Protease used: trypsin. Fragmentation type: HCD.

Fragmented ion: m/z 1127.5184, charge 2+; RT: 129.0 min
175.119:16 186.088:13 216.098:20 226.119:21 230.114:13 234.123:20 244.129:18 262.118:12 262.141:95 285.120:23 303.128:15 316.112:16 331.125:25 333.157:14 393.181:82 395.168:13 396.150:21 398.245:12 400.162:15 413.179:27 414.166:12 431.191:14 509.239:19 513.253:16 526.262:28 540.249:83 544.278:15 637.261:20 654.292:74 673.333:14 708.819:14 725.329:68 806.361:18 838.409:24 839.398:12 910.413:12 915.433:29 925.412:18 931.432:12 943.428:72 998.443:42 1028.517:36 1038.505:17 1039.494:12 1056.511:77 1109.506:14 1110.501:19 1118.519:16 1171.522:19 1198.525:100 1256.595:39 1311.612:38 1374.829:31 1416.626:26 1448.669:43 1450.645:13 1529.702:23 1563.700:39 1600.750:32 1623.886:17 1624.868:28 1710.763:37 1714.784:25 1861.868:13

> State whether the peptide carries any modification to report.
Affirmative: carbamidomethylation on C13.

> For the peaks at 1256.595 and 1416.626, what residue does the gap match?
The two peaks differ by 160.031; this matches cysteine (C) with carbamidomethylation, residue mass 160.031.

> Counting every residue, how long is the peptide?
20 residues in total.

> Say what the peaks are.
m/z 262.141: y2
m/z 393.181: y3
m/z 540.249: y4
m/z 654.292: y5
m/z 725.329: y6
m/z 838.409: y7
m/z 998.443: y8
m/z 1198.525: y10
m/z 1311.612: y11
m/z 1448.669: y12
m/z 1563.700: y13
m/z 1710.763: y14
m/z 303.128: b4
m/z 431.191: b5
m/z 544.278: b6
m/z 806.361: b8
m/z 943.428: b9
m/z 1056.511: b10
m/z 1256.595: b12
m/z 1416.626: b13
m/z 708.819: b13^2
m/z 1529.702: b14
m/z 1600.750: b15
m/z 1714.784: b16
m/z 1861.868: b17
m/z 931.432: b17^2
m/z 244.129: y2-H2O
m/z 637.261: y5-NH3
m/z 285.120: b4-H2O
m/z 413.179: b5-H2O
m/z 414.166: b5-NH3
m/z 526.262: b6-H2O
m/z 673.333: b7-H2O
m/z 925.412: b9-H2O
m/z 1038.505: b10-H2O
m/z 1039.494: b10-NH3
m/z 915.433: a9
m/z 1028.517: a10
m/z 1118.519: parent-H2O^2
m/z 186.088: int(AN)
m/z 230.114: int(TQ)
m/z 234.123: int(NF-CO)
m/z 262.118: int(NF)
m/z 333.157: int(ANF)
m/z 400.162: int(FDH)

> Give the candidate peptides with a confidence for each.
GSGTQLFDHIAEC[+57.0215]LANFMDK (almost certain, 99%)

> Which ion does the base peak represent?
m/z 1198.525 represents y10, namely the last 10 residues (AECLANFMDK), charge 1+.

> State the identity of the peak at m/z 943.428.
The annotation at m/z 943.428 is b9, which stands for the first 9 residues (GSGTQLFDH), charge 1+.

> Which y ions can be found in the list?
y2, y3, y4, y5, y6, y7, y8, y10, y11, y12, y13 and y14.

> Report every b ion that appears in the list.
b4, b5, b6, b8, b9, b10, b12, b13, b14, b15, b16 and b17.